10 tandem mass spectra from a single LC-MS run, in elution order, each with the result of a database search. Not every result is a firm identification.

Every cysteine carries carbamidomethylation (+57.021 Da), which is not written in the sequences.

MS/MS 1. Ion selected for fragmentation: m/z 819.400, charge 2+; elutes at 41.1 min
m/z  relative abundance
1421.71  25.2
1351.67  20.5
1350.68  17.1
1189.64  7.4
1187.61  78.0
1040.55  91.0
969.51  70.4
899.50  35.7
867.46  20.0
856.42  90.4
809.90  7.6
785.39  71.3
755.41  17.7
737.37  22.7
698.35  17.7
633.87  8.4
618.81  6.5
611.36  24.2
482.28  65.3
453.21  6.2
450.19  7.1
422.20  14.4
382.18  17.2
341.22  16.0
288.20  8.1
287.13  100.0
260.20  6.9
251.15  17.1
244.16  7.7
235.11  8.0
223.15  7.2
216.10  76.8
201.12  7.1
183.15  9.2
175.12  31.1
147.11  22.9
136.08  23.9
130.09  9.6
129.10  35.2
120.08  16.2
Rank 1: SQAYFALASTDGHLR as its M+1 isotope, probability 90%
Molecular formula: C72H109N21O23
Share of listed intensity explained: 78%
Peak labels: b(3) (287.13), y(10) (1040.55), y(8) (856.42), y(11) (1187.61), b(2) (216.10), y(7) (785.39), y(9) (969.51), y(4) (482.28), y(1) (175.12), y(13) (1421.71), Imm-Y (136.08), y(12) iso1 (1351.67), y(6) (698.35), internal AYF (382.18), internal HL (251.15), y(12) (1350.68), Imm-F (120.08), a(4) (422.20), y(2) (288.20), internal AY (235.11), p-H2O^2 (809.90), internal HL-CO (223.15), b(4) (450.19), internal AYFA (453.21)

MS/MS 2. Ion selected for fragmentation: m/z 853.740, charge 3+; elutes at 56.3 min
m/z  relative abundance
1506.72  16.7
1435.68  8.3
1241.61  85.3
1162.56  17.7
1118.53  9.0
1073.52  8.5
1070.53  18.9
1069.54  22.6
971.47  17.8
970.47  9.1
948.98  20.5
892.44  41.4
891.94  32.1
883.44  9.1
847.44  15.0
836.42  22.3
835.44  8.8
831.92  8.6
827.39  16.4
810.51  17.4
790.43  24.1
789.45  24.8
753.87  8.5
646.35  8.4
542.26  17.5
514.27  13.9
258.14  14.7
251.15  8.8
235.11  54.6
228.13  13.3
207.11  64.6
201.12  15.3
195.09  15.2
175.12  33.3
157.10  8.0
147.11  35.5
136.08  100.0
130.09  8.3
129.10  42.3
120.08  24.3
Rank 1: YAADN[+0.9840]QIYIAGHPAFVNYSTSQK, probability 40%; or YAADNQ[+0.9840]IYIAGHPAFVNYSTSQK, probability 25%; or YAADNQIYIAGHPAFVNYSTSQK as its M+1 isotope, probability 20%
Peak labels, assuming the first: Imm-Y (136.08), y(11) (1241.61), a(2) (207.11), b(2) (235.11), y(1)-H2O (129.10), y(16)^2 iso1 (892.44), y(1) (147.11), y(16)^2 (891.94), Imm-F (120.08), y(14) (1506.72), y(7) (827.39), internal GH (195.09), y(2)-NH3 (258.14), y(20)-H2O^2 (1118.53), y(14)^2 (753.87), y(9) (1073.52), y(1)-NH3 (130.09), y(13) (1435.68)

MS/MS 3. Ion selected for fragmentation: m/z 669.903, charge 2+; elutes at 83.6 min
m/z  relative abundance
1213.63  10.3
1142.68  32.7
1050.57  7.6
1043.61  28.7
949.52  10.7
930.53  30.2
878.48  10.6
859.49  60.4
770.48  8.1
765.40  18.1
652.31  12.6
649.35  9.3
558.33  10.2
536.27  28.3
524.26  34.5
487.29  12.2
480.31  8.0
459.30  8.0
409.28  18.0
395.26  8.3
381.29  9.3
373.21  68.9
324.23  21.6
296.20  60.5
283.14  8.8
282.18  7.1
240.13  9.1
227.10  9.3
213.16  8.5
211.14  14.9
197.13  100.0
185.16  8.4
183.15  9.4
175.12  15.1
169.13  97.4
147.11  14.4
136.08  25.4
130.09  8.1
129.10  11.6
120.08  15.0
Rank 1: PVVLAPLLYPEK, probability 99%
Molecular formula: C66H107N13O16
Share of listed intensity explained: 79%
Peak labels: b(2) (197.13), a(2) (169.13), y(3) (373.21), b(3) (296.20), y(7) (859.49), y(10) (1142.68), y(8) (930.53), y(9) (1043.61), y(4) (536.27), Imm-Y (136.08), internal PLL (324.23), b(4) (409.28), internal PL (211.14), y(1) (147.11), internal PLLY (487.29), y(1)-H2O (129.10), internal PL-CO (183.15), internal PE (227.10), y(5) (649.35), a(4) (381.29), internal VL (213.16), internal VL-CO (185.16), internal LAPL (395.26), y(1)-NH3 (130.09), internal LAP (282.18)

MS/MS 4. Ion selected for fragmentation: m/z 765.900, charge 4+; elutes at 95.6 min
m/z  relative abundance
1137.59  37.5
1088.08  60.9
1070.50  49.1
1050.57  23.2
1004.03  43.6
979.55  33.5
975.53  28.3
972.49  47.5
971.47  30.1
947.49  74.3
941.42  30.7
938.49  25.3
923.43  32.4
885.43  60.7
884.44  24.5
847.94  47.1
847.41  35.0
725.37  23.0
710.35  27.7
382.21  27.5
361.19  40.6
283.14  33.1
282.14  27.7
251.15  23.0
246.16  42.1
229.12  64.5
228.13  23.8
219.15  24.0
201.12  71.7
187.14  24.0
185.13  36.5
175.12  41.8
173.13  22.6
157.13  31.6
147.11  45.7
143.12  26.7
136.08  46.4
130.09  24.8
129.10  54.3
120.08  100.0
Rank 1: VELSDVQNPAISITENVLHFKAQGHGAKG as its M+1 isotope, probability 60%
Peak labels: Imm-F (120.08), y(18)^2 (947.49), a(2) (201.12), b(2) (229.12), y(21)^2 (1088.08), b(8) (885.43), y(19)^2 (1004.03), y(11) (1137.59), internal NPA (283.14), y(18)-H2O^2 (938.49), y(8) (725.37)

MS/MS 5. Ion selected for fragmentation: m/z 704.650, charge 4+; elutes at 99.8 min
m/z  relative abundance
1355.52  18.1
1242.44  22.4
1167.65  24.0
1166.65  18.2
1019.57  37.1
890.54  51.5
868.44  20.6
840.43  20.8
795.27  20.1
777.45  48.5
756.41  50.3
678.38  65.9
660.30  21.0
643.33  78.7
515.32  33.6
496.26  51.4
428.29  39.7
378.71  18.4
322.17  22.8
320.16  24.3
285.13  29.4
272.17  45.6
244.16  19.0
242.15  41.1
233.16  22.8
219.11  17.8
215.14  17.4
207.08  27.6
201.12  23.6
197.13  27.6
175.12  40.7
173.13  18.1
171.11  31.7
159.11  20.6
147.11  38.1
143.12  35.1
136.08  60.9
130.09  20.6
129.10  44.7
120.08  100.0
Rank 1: FKRPPIN[+0.9840]VAIDRGLAFELVYSPAIK, probability 85%; or FKRPPINVAIDRGLAFELVYSPAIK as its M+1 isotope, probability 5%
Deamidation and a 13C precursor both add about 1 Da.
Molecular formula: C133H211N33O34
Share of listed intensity explained: 46%
Peak labels, assuming the first: Imm-F (120.08), y(6) (678.38), Imm-Y (136.08), y(8) (890.54), y(7) (777.45), y(1)-H2O (129.10), internal GLA (242.15), y(4) (428.29), y(1) (147.11), y(9) (1019.57), y(5) (515.32), y(10) iso1 (1167.65), y(1)-NH3 (130.09), y(10) (1166.65)

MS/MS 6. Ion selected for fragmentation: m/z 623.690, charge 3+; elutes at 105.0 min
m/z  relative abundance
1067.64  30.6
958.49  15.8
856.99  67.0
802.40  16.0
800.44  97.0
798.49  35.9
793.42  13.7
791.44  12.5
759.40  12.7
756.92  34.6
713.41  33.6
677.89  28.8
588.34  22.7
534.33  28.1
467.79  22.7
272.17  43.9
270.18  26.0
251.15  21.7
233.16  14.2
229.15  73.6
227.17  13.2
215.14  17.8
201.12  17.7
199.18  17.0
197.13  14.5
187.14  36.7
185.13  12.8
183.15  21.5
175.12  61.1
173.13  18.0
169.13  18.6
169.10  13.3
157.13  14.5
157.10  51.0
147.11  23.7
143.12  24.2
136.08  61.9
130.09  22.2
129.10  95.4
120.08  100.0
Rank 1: [+43.0058]-ILSSATADRIPIAVSGVR, probability 99%
Molecular formula: C80H141N25O26
Share of listed intensity explained: 53%
Peak labels: y(16)^2 (800.44), a(1) (129.10), y(17)^2 (856.99), y(1) (175.12), b(1) (157.10), y(8) (798.49), y(15)^2 (756.92), y(14)^2 (713.41), y(13)^2 (677.89), y(10)^2 (534.33), b(2) (270.18), y(6) (588.34), internal LS-CO (173.13), internal LS (201.12), b(8) (802.40), b(9) (958.49), internal IA-CO (157.13), internal IA (185.13), y(16)-H2O^2 (791.44)

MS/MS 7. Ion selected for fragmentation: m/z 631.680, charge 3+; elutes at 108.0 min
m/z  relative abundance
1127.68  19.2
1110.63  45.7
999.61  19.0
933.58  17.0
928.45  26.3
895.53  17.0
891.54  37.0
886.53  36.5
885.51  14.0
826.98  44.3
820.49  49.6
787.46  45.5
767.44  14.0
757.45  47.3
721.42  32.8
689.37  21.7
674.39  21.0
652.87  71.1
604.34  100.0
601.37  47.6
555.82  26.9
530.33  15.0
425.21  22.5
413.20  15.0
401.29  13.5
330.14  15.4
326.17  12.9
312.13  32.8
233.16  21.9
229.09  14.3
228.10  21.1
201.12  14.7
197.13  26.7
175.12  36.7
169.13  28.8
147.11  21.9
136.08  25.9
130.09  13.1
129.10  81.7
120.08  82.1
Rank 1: ASSFPVPPPGAQGVAELLR, probability 99%
Molecular formula: C86H137N23O25
Share of listed intensity explained: 45%
Peak labels: y(12)^2 (604.34), Imm-F (120.08), y(13)^2 (652.87), y(5) (601.37), y(7) (757.45), y(11) (1110.63), y(1) (175.12), internal PV-CO (169.13), y(11)^2 (555.82), internal PV (197.13), b(3)-H2O (228.10), y(4) (530.33), y(8) (885.51), y(3) (401.29)
Probable second peptide in the scan: KLPVESIQIVLEELRK, 3+, precursor 632.05. Ions: y(1) (147.11), y(5) (674.39), y(6) (787.46), y(7) (886.53), y(8) (999.61), y(9) (1127.68)

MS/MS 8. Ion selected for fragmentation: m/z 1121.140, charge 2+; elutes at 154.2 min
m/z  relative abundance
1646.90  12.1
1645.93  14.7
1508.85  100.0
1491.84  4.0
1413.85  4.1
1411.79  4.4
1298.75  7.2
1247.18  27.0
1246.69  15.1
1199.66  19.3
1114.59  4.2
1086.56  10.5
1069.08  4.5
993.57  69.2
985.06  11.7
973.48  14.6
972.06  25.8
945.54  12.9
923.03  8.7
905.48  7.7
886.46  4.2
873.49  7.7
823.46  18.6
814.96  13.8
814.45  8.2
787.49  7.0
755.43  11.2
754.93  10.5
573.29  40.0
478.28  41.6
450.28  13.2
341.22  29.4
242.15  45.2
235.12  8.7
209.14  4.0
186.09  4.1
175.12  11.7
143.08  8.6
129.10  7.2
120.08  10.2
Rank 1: [+42.0106]-QKVVVHPLVLLSVVDHFNR, probability 99%
Molecular formula: C104H169N29O26
Share of listed intensity explained: 50%
Peak labels: y(13) (1508.85), y(4) (573.29), y(17)^2 (972.06), y(10) (1199.66), y(14)^2 (823.46), y(14) (1645.93), y(8) (973.48), y(14)-NH3^2 (814.96), y(1) (175.12), y(13)^2 iso1 (755.43), y(9) (1086.56), y(13)^2 (754.93), Imm-F (120.08), internal HP (235.12), a(1) (143.08), y(14)-H2O^2 (814.45), y(12) (1411.79), y(7) (886.46), y(13)-NH3 (1491.84)

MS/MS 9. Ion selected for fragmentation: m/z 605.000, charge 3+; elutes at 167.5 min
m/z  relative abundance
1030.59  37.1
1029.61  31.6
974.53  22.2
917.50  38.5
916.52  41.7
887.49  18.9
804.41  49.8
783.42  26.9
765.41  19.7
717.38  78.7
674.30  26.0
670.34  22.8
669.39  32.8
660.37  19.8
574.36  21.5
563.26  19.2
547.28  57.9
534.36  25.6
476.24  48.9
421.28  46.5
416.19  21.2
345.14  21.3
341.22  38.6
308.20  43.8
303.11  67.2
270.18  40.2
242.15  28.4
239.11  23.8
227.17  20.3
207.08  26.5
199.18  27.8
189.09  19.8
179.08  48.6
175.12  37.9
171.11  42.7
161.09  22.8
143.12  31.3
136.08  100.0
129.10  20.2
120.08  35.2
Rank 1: TSSSIPPIILLQFLHM[+15.9949], probability 99%
Molecular formula: C84H137N19O23S
Share of listed intensity explained: 43%
Peak labels: y(2) (303.11), y(6) (804.41), b(5) (476.24), internal IPP (308.20), y(7) (917.50), y(8) (1030.59), Imm-F (120.08), y(11)^2 (669.39), b(8) (783.42), y(5)-NH3 (674.30), internal PPIIL (534.36), y(2)-CH4SO (239.11), a(2) (161.09), b(7) (670.34), b(4)-H2O (345.14), y(3) (416.19), b(2) (189.09), b(8)-H2O (765.41), y(4) (563.26)

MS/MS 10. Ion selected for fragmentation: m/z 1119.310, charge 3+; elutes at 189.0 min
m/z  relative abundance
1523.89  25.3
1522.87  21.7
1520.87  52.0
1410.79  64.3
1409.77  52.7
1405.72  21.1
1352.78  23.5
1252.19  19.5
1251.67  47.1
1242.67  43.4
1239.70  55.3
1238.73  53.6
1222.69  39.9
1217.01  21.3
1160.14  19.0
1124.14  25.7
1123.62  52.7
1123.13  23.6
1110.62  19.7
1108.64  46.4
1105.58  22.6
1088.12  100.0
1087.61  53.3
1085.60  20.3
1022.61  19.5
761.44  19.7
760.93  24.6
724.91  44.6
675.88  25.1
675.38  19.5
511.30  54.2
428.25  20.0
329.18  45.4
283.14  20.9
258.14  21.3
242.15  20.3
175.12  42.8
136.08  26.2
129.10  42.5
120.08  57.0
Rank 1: WKVGVTALQQAPAVDVVAIGLMSGQVIIHNIK, probability 90%
Molecular formula: C153H255N41O41S
Share of listed intensity explained: 53%
Peak labels: y(21)^2 iso1 (1088.12), y(13) iso1 (1410.79), y(11) (1239.70), y(4) (511.30), y(21)^2 (1087.61), y(13) (1409.77), b(25)-H2O^2 (1251.67), y(10) (1108.64), internal GVTA (329.18), y(24)-NH3^2 (1242.67), y(1)-H2O (129.10), b(13)^2 (675.88), y(22)^2 (1123.13), y(12) (1352.78), y(14) (1522.87), internal GVT (258.14), internal AIG (242.15), b(25)-NH3^2 (1252.19)

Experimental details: Source species: Homo sapiens. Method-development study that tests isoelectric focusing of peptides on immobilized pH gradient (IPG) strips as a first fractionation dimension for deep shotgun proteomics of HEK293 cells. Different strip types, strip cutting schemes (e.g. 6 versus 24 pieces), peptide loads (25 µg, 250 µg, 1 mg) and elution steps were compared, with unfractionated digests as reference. Experimental condition: run type: fraction series; strain: HEK293; material: cells; dose: 1 mg peptide; fraction: 04. Ion dissociation was performed by HCD.